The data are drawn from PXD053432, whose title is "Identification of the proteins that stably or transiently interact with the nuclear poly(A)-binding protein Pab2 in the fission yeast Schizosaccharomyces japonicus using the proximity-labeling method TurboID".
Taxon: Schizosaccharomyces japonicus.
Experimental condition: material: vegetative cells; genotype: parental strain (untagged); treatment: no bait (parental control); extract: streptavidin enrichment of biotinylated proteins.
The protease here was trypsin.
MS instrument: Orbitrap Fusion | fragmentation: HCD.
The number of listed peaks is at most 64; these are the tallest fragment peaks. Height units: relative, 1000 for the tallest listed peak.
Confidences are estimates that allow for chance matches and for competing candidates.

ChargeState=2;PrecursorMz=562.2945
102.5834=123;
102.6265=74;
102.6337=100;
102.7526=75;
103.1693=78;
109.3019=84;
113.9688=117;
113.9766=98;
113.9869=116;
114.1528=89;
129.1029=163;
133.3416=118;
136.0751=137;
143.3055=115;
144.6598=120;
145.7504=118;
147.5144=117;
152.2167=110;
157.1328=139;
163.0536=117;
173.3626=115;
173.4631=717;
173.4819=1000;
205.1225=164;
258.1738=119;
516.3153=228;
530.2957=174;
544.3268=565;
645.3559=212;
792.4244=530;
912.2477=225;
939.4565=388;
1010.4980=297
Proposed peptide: IAM(+15.99)FEQLQK
Assignment confidence: secure
Close rivals: none found
Chemical formula: C50H82N12O15S | Calculated mass: 1122.5743 Da | Error: +0.1 ppm | Cleavages seen: 5 of 8 | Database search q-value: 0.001 | Protein's organism: Schizosaccharomyces japonicus | Measured neutral mass: 1122.574 Da | Order not fixed by the main ion series: Q6-K9
Peak identities:
* 129.1029 = y1-H2O
* 157.1328 = a2
* 516.3153 = y4
* 530.2957 = p-CH4SO++
* 645.3559 = y5
* 792.4244 = y6
* 939.4565 = y7
* 1010.4980 = y8